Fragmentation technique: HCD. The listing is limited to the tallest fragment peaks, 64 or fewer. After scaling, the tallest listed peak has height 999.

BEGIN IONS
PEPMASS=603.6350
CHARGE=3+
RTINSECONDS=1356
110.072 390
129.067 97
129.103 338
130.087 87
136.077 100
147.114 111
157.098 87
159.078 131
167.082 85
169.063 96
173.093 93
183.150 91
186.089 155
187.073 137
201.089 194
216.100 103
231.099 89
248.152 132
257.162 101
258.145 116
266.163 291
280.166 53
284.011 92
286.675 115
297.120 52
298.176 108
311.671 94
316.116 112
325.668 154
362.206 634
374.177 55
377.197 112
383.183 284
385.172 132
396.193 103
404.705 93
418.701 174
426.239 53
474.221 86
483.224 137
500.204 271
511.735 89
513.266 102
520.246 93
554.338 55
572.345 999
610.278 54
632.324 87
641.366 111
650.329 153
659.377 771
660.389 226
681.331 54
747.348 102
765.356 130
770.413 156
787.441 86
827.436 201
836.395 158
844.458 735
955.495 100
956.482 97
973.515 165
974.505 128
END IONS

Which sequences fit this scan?
HKPSAEDAEGQSPLSQK
Confidence: 0.99

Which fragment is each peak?
110.072: H immonium
129.103: y1-H2O
130.087: y1-NH3
147.114: y1
159.078: int. SA
173.093: y3-NH3++
186.089: int. GQ
187.073: int. DA
201.089: int. AE
216.100: int. QS
248.152: b2-H2O
257.162: y2-H2O
258.145: y2-NH3
266.163: b2
280.166: int. SPL-H2O
286.675: y5++
298.176: int. SPL
316.116: int. AED
325.668: b6++
362.206: y3
374.177: b7-H2O++
383.183: b7++
385.172: int. PSAE
418.701: b8++
426.239: int. QSPL
474.221: b9-H2O++
483.224: b9++
500.204: int. PSAED
511.735: b10++
554.338: y5-H2O
572.345: y5
610.278: b12-H2O++
632.324: b6-H2O
641.366: y6-H2O
650.329: b6
659.377: y6
747.348: b7-H2O
765.356: b7
770.413: y7-NH3
787.441: y7
827.436: y8-NH3
836.395: b8
844.458: y8
955.495: y9-H2O
956.482: y9-NH3

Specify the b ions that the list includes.
b2, b6, b7, b8, b9 and b10.

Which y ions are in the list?
y1, y3, y5, y6, y7 and y8.

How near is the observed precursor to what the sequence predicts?
The error is +7.2 ppm, given a calculated m/z of 603.6306.